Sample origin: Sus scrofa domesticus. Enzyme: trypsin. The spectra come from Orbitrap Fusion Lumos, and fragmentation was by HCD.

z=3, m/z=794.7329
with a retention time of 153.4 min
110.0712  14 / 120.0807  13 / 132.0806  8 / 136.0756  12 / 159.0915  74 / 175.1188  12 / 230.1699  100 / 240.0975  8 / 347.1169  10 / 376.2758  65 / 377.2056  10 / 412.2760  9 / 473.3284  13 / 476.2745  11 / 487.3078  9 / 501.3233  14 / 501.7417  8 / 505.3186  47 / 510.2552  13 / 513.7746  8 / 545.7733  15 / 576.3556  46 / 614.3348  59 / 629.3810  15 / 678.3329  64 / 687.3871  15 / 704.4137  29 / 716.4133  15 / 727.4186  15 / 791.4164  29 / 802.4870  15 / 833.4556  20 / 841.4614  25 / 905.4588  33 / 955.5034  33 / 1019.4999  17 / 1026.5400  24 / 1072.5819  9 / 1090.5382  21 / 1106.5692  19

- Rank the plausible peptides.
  {"[TMT6plex]-M[Oxidation]VSDINNAWGCLEQAEK[TMT6plex]": "almost certain, 99%"}

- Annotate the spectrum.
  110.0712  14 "?" / 120.0807  13 "?" / 132.0806  8 "?" / 136.0756  12 "?" / 159.0915  74 "Imm-W" / 175.1188  12 "?" / 230.1699  100 "cleaved tag" / 240.0975  8 "?" / 347.1169  10 "int(WGC)" / 376.2758  65 "y1" / 377.2056  10 "b1" / 412.2760  9 "b2-CH4SO" / 473.3284  13 "?" / 476.2745  11 "b2" / 487.3078  9 "y2-H2O" / 501.3233  14 "?" / 501.7417  8 "?" / 505.3186  47 "y2" / 510.2552  13 "?" / 513.7746  8 "?" / 545.7733  15 "?" / 576.3556  46 "y3" / 614.3348  59 "b4-CH4SO" / 629.3810  15 "?" / 678.3329  64 "b4" / 687.3871  15 "y4-NH3" / 704.4137  29 "y4" / 716.4133  15 "?" / 727.4186  15 "b5-CH4SO" / 791.4164  29 "b5" / 802.4870  15 "?" / 833.4556  20 "y5" / 841.4614  25 "b6-CH4SO" / 905.4588  33 "b6" / 955.5034  33 "b7-CH4SO" / 1019.4999  17 "b7" / 1026.5400  24 "b8-CH4SO" / 1072.5819  9 "?" / 1090.5382  21 "b8" / 1106.5692  19 "y8"